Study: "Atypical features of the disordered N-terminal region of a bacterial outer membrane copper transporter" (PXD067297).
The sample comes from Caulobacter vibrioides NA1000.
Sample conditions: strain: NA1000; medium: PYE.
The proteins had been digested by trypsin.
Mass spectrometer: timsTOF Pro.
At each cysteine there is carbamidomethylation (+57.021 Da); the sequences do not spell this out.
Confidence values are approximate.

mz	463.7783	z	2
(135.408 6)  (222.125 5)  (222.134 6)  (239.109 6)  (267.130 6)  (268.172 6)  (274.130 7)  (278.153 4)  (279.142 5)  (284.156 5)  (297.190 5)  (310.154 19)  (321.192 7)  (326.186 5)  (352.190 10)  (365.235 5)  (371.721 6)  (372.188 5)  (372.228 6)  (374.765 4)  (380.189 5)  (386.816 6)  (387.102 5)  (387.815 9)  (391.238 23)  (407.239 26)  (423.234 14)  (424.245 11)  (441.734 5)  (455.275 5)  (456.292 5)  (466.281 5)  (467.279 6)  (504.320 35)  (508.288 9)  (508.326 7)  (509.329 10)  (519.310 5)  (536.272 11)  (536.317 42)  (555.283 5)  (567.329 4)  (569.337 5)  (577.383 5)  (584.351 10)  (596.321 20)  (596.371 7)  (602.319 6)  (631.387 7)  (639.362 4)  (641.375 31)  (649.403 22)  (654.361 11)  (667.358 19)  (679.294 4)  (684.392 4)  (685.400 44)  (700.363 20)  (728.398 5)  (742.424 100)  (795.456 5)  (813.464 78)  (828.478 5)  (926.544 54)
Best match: IATHILMK
Probability correct: 99%
Lower-ranked matches: n/a
Molecular formula: C42H75N11O10S | Theoretical neutral mass: 925.5419 Da | Error: +0.1 ppm | Cleavages seen: 6 of 7 | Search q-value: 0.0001 | Organism: Caulobacter vibrioides | Measured neutral mass: 925.542 Da | Order not fixed by the main ion series: M7-K8
Peaks accounted for:
| m/z | ion |
|---|---|
| 278.153 | y2 |
| 391.238 | y3 |
| 504.320 | y4 |
| 641.375 | y5 |
| 321.192 | y5(2+) |
| 742.424 | y6 |
| 371.721 | y6(2+) |
| 813.464 | y7 |
| 407.239 | y7(2+) |
| 423.234 | b4 |
| 536.317 | b5 |
| 649.403 | b6 |
| 795.456 | y7-H2O |
| 631.387 | b6-H2O |
| 508.326 | a5 |
| 926.544 | parent |